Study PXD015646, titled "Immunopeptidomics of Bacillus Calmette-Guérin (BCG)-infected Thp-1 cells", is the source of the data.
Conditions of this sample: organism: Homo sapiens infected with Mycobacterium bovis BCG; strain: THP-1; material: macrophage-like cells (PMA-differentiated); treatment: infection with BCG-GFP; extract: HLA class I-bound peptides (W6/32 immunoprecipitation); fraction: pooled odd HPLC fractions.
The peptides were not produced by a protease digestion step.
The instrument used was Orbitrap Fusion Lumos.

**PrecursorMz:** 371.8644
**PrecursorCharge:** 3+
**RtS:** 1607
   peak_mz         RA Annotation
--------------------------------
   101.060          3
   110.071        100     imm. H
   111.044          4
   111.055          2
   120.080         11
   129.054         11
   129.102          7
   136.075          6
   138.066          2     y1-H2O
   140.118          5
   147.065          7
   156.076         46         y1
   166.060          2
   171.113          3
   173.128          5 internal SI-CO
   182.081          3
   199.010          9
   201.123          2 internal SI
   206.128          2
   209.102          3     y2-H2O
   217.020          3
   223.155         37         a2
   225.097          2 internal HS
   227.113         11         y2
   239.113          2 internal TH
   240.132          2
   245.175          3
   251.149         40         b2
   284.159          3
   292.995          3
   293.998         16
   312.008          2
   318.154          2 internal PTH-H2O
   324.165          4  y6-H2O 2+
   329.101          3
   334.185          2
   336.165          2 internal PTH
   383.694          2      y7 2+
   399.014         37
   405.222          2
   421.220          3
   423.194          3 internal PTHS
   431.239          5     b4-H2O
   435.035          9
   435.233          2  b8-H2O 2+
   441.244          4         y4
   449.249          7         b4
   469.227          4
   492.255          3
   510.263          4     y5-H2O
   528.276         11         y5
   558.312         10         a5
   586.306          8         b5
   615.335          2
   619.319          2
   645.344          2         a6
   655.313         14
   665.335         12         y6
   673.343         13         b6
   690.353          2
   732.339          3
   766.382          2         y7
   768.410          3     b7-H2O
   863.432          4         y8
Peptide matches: {"HLPTHSITAH": "99%"}
Precursor mass error: -1.2 ppm; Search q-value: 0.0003; Observed mass: 1112.571 Da; Order not fixed by the main ion series: H1-L2, I7-T8